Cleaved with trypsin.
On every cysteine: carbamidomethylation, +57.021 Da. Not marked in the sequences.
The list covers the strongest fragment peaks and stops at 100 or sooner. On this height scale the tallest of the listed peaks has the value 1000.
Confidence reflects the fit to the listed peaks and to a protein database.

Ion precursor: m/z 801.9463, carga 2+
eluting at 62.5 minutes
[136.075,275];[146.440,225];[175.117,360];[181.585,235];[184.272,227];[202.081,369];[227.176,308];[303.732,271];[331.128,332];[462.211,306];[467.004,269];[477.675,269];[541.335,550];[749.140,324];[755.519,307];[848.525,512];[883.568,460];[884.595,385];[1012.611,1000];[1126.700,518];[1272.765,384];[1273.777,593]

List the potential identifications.
NSEFLEQLQLLLR - 0.99

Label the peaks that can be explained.
y1+ (175.117), b2+ (202.081), b3+ (331.128), y6+ (755.519), y7+ (883.568), y8+ (1012.611), y10+ (1272.765), y10+ isotope (1273.777)

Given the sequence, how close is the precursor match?
The calculated m/z comes out at 801.9461, for an error of +0.2 ppm.

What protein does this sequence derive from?
tRNA (32-2'-O)-methyltransferase regulator TRM732 (TRM732, Q03496), residues 1117 to 1129.